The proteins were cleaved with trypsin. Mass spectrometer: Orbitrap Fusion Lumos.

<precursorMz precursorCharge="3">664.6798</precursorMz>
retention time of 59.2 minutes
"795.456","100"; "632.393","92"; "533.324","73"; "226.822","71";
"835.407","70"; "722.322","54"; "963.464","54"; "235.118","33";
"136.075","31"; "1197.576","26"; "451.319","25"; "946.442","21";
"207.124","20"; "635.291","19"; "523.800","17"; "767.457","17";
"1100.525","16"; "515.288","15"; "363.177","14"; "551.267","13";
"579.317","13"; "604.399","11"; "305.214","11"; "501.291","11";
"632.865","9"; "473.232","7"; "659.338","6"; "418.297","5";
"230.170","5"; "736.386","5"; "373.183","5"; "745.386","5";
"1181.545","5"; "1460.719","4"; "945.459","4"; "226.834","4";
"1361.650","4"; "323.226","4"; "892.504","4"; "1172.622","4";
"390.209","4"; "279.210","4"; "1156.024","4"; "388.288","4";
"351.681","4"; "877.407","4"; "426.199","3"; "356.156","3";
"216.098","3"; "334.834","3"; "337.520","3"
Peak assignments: Y immonium 136.075; internal-PH-CO 207.124; internal-SQ 216.098; internal-PH 235.118; whole tag 305.214; internal-PHQ 363.177; y3-NH3 373.183; y3 390.209; b1 418.297; y9-H2O++ 473.232; b6++ 515.288; b2 533.324; b7++ 579.317; a3 604.399; b3 632.393; y6 635.291; y7 722.322; a4 767.457; b4 795.456; y8 835.407; b5 892.504; y9-H2O 945.459; y9-NH3 946.442; y9 963.464; y10 1100.525; y11 1197.576
Candidates, best first: {"[TMTpro]-LDVYPHQLSGGMSQR": "very high"}
Modifications: a TMTpro tag on the N-terminus
Molecular formula: C80[13C]7H139N23[15N]2O26S
Theoretical neutral mass: 1991.0219 Da
Error: -2.2 ppm
Share of listed intensity explained: 76%
Bonds covered: 10 of 14
Neutral mass: 1991.018 Da